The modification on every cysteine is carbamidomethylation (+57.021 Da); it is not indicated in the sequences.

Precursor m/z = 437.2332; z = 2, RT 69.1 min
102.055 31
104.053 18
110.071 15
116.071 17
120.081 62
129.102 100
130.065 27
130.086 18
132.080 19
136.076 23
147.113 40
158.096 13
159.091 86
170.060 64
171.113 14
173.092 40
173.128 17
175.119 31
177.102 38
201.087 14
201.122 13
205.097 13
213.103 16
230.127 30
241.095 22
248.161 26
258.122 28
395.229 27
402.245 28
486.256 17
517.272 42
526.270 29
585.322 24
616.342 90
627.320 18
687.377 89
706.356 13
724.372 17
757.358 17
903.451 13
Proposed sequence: WAVDLNR
Confidence: 0.99
Elemental formula: C39H60N12O11 | Explained intensity: 34% | Backbone bonds with an ion: 5 of 6 | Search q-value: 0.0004
Marked peaks: 159.091 Imm-W | 175.119 y1 | 230.127 a2 | 258.122 b2 | 402.245 y3 | 517.272 y4 | 616.342 y5 | 687.377 y6
Apparently also in the isolation window: VKELDPTMFTK (3+, m/z 436.90): 147.113 y1 | 248.161 y2 | 395.229 y3 | 526.270 y4 | 585.322 b5 | 627.320 y5 | 724.372 y6

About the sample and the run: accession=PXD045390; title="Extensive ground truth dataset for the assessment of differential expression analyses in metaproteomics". Proteins were subjected to digestion with trypsin. How were the spectra acquired? On Orbitrap Exploris 480, using HCD.